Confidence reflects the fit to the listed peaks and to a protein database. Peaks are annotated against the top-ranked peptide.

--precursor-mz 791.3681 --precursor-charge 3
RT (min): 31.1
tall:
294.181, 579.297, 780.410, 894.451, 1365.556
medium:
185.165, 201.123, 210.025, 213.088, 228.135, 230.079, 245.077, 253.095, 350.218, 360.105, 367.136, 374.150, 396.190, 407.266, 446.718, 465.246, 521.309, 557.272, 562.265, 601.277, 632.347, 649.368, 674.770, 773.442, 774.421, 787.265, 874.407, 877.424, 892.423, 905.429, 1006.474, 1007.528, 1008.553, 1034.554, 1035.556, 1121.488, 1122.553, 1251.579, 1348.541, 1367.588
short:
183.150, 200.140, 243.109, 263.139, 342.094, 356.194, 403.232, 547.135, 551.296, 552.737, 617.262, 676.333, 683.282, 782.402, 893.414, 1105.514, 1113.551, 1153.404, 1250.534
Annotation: 294.18: y2 +FK, 407.27: y3 +L, 521.31: y4 +N, 649.37: y5 +Q, 780.41: y6 +M, 894.45: y7 +N, 1007.53: y8 +I, 1122.55: y9 +D, 350.22: b3 +IVH, 465.25: b4 +D, 579.30: b5 +N, 676.33: b6 +P, 396.19: b7++ +D, 892.42: b8 +T, 446.72: b8++, 1006.47: b9 +N, 1121.49: b10 +D, 1250.53: b11 +E, 1365.56: b12 +D, 683.28: b12++, 632.35: y5-NH3, 877.42: y7-NH3, 562.27: b5-NH3, 874.41: b8-H2O, 552.74: b10-NH3++, 617.26: b11-NH3++, 1348.54: b12-NH3, 674.77: b12-NH3++, 185.17: a2, 551.30: a5, 200.14: int(IN-CO), 213.09: int(PD), 228.14: int(IN), 230.08: int(DN), 243.11: int(QN), 245.08: int(DE), 253.10: int(HD), 342.09: int(DED-H2O), 356.19: int(QNL), 360.11: int(DED), 367.14: int(HDN), 374.15: int(NMQ)
Candidates, best first:
1. IVHDNPDTNDEDINMQNLFK [confident, 99%]
Calculated mass: 2371.0750 Da
Precursor neutral mass: 2371.082 Da

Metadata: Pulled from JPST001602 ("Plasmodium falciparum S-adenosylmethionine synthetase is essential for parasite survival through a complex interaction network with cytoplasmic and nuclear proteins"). The sample: organism: Plasmodium falciparum; strain: NF54; extract: streptavidin pull-down of biotinylated proteins; method: nanoLC-MS/MS Orbitrap Exploris 480 DDA positive mode. Digested with trypsin. Fragmentation type: HCD.